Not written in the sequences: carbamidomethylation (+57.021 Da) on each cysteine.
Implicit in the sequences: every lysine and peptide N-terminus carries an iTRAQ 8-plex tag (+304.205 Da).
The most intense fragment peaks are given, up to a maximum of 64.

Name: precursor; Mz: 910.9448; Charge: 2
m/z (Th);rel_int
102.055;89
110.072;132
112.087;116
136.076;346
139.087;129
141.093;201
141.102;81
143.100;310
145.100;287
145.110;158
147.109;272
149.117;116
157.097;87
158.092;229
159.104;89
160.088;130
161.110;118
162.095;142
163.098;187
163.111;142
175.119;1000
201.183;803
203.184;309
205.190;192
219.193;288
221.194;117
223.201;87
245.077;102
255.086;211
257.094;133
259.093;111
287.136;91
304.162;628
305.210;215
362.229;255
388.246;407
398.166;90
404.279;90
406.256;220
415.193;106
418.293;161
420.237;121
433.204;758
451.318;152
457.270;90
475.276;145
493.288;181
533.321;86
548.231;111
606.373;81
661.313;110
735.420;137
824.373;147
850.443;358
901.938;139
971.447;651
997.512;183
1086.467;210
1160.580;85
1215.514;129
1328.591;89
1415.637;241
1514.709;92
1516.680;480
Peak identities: 175.12 -> y1, 304.16 -> y2, 433.20 -> y3, 548.23 -> y4, 661.31 -> y5, 824.37 -> y6, 971.45 -> y7, 1086.47 -> y8, 1215.51 -> y9, 1328.59 -> y10, 1415.64 -> y11, 406.26 -> b1, 493.29 -> b2, 606.37 -> b3, 735.42 -> b4, 850.44 -> b5, 997.51 -> b6, 1160.58 -> b7, 158.09 -> y1-NH3, 287.14 -> y2-NH3, 415.19 -> y3-H2O, 475.28 -> b2-H2O, 901.94 -> precursor-H2O++, 245.08 -> int. ED, 259.09 -> int. EE, 102.06 -> immonium E, 112.09 -> immonium R-NH3, 136.08 -> immonium Y, 305.21 -> cleaved tag
Candidates, best first:
* TSLEDFYLDEER	secure, 99%
PTMs: only the fixed ones
Calculated mass: 1819.8783 Da
Backbone bonds with an ion: 11 of 11
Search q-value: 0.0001
Precursor neutral mass: 1819.875 Da
Residues the ladder does not order: none

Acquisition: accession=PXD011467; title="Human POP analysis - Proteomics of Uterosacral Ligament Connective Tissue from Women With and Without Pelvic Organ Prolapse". Organism of origin: Homo sapiens. Experimental condition: material: uterosacral ligament connective tissue. The digestion used trypsin. These spectra were measured on Q Exactive.